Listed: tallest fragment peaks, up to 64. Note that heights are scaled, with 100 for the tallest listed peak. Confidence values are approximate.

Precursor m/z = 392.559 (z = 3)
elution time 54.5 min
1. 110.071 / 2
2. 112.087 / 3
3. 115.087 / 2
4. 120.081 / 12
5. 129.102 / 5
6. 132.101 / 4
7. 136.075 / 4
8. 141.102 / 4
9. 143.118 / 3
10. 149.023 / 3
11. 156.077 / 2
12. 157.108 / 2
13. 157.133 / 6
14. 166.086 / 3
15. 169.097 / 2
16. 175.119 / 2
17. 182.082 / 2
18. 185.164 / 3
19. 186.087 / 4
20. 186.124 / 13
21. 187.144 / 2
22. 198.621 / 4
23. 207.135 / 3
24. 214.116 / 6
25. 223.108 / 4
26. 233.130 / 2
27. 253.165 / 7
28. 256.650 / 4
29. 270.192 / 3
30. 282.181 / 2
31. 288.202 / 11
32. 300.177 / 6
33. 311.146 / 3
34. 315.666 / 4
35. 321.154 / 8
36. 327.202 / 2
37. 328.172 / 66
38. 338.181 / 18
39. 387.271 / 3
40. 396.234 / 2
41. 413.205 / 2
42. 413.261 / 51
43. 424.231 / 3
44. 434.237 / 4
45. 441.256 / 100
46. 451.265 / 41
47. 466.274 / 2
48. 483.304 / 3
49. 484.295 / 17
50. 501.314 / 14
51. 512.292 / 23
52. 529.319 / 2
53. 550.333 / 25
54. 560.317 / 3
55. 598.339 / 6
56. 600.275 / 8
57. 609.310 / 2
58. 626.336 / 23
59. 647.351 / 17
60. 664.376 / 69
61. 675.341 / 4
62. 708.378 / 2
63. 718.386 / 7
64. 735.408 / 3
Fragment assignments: y_1 +Y (182.082), y_2 +R (338.181), y_3 +I (451.265), y_4 +V (550.333), y_5 +N (664.376), y_6 +A (735.408), b_3 +RGN (328.172), b_4 +L (441.256), b_5 +A (512.292), b_5^2 (256.650), b_6 +N (626.336), y_2-17 (321.154), y_3-17 (434.237), y_5-17 (647.351), y_6-17 (718.386), b_3-17 (311.146), b_3-17^2 (156.077), b_4-17 (424.231), b_6-17 (609.310), b_7-17 (708.378), a_3 (300.177), a_4 (413.261), a_5 (484.295), a_6 (598.339), internal AN (186.087), internal NV-28 (186.124), internal NV (214.116), internal IR (270.192), internal NVI (327.202), internal NVIR (483.304), imm R-17 (112.087), imm Y (136.075)
Proposed sequence: RGNLANVIRY
Probability: 99%
Intensity explained: 81% | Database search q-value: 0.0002 | Precursor neutral mass: 1174.655 Da

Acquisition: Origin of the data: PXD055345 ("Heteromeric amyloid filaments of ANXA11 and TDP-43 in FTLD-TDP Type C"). The sample under study is from Homo sapiens. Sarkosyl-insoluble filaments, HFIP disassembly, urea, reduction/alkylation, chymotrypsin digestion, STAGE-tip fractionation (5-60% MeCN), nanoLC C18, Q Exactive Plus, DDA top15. The sample: material: prefrontal cortex, sarkosyl-insoluble filament extract; clinical group: FTLD-TDP type C; extract: sarkosyl-insoluble, chymotrypsin digest; fraction: 2. Proteins were digested with chymotrypsin. Tandem mass spectra were obtained on Q Exactive Plus by means of HCD fragmentation.